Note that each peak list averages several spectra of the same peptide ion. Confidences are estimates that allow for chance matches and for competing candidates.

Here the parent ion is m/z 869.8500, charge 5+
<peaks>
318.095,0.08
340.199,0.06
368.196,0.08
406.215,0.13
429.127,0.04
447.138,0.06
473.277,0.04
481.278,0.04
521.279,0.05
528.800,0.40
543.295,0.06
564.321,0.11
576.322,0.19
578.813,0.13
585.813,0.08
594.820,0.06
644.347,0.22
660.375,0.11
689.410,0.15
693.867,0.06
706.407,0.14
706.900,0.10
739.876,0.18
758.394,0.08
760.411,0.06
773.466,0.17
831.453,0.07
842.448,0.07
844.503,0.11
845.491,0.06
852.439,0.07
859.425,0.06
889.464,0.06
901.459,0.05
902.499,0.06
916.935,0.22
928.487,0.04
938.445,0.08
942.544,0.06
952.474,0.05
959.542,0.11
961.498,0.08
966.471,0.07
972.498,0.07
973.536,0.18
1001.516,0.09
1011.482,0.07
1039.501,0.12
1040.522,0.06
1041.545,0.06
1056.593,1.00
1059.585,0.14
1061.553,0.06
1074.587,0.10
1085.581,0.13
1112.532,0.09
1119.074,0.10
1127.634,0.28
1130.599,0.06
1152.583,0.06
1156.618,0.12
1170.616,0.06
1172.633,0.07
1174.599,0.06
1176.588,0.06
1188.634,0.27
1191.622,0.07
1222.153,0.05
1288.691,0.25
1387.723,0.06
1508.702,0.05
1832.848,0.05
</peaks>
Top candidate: KFGVEVIAETNVPLDPNVHQAIAMVESDDVAPGNVLGIMQK (prob. 90%)
Molecular formula: C191H310N50O61S2 | Explained intensity: 54% | Backbone bonds with an ion: 15 of 40 | Source protein: Protein GrpE (grpE, P09372) | Order taken from the database: K1-V6, P13-A23, M24-D29, G33-V35, G37-I38, M39-K41
Explained peaks:
int(SDD)	318.10
int(PGNV)	368.20
y3	406.22
int(ESDD)	447.14
int(PGNVL)	481.28
y10++	528.80
b5-H2O	543.30
y11++	564.32
y5	576.32
b11-H2O++	585.81
b11++	594.82
b12++	644.35
b6	660.38
y6	689.41
b7	773.47
b8	844.50
y9	959.54
b9	973.54
b29+++	1040.52
y10	1056.59
b10	1074.59
b20-H2O++	1085.58
y11	1127.63
b11-H2O	1170.62
b11	1188.63
y34+++	1191.62
b23++	1222.15

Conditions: The sample comes from Escherichia coli. Fragment ions were generated by HCD.